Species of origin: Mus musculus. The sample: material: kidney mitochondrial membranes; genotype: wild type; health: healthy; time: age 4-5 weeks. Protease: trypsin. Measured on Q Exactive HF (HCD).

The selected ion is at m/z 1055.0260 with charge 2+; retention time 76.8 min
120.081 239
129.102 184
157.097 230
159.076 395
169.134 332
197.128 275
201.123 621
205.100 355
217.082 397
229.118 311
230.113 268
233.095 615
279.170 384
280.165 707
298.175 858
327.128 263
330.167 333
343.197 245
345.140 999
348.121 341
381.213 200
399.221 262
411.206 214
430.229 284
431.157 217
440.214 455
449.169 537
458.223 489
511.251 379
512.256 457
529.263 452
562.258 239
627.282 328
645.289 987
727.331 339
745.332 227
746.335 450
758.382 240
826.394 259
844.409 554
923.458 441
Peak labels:
ion	m/z
b(4)	345.14
internal-PVTMTD	645.29
internal-TPV	298.18
internal-TPV-H2O	280.17
b(9)	844.41
internal-TMTD	449.17
b(5)	458.22
b(5)-H2O	440.21
b(6)	529.26
y(8)	923.46
b(2)	159.08
y(2)	279.17
b(6)-H2O	511.25
internal-MTD	348.12
y(6)	727.33
internal-TDL	330.17
a(5)	430.23
b(3)	230.11
b(4)-H2O	327.13
internal-TPVT	399.22
y(7)	826.39
internal-LQT	343.20
F immonium	120.08
b(8)	745.33
Assignment: SAADIASEVLQTPVTMTDLF
Match confidence: 99%
PTMs: none
Elemental formula: C92H149N21O33S
Bonds covered: 11 of 19
Observed mass: 2108.037 Da
Peptide ends: one end was not made by the enzyme